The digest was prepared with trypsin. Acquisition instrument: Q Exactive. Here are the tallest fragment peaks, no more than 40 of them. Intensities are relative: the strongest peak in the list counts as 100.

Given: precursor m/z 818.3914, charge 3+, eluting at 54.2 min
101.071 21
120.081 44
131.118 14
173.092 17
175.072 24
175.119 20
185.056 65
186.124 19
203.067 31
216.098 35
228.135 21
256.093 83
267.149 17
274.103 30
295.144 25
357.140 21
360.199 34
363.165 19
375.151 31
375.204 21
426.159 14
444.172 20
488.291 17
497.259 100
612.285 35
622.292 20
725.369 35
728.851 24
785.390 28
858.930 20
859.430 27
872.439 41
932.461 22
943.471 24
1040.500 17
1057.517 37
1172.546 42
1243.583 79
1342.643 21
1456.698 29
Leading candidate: DSATSQFFLNVADNAFLDHGQR (99%)
Precursor mass error: +4.7 ppm
Bonds covered: 18 of 21
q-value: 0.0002
Residues the ladder does not order: D1-S2, S5-Q6, G20-Q21
Labelled peaks: y1 = 175.12; y3 = 360.20; y4 = 497.26; y5 = 612.29; y6 = 725.37; y7 = 872.44; y8 = 943.47; y9 = 1057.52; y10 = 1172.55; y11 = 1243.58; y11(2+) = 622.29; y12 = 1342.64; y13 = 1456.70; y13(2+) = 728.85; y14(2+) = 785.39; y15(2+) = 858.93; y16(2+) = 932.46; b2 = 203.07; b3 = 274.10; b4 = 375.15; y9-NH3 = 1040.50; b2-H2O = 185.06; b3-H2O = 256.09; b4-H2O = 357.14; b5-H2O = 444.17; a2 = 175.07; internal AT = 173.09; internal SQ = 216.10; internal LN = 228.14; internal FF-CO = 267.15; internal FF = 295.14; internal SQF = 363.17; internal FLN = 375.20; immonium Q = 101.07; immonium F = 120.08; y15(2+) isotope = 859.43